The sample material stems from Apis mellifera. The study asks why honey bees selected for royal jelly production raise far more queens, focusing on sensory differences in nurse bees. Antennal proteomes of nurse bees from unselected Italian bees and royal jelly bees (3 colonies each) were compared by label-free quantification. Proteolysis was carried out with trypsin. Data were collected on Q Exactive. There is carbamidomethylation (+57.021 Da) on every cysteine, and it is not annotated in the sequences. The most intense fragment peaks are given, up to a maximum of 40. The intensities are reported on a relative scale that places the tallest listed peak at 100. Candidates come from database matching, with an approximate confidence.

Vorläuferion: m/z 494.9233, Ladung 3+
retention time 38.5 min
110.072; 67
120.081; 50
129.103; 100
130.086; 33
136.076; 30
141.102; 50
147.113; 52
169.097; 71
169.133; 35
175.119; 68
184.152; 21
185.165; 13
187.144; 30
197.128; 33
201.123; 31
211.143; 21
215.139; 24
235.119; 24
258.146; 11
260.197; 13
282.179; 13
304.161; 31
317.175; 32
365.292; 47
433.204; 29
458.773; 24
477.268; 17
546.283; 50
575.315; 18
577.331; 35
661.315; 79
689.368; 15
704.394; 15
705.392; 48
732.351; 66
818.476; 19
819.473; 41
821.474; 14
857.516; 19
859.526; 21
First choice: AKHEATIADLEER (0.99)
Modifications: none
Molecular formula: C62H103N19O23
Calculated monoisotopic mass: 1481.7474 Da
Explained intensity: 28%
From protein: Myosin heavy chain, non-muscle isoform X1 (412092, A0A7M7GY82)
Location: 1043-1055
Species: Apis mellifera
Neutral mass: 1481.748 Da
Peak assignments: 661.315: y5; 175.119: y1; 110.072: Imm-H; 732.351: y6; 546.283: y4; 304.161: y2; 433.204: y3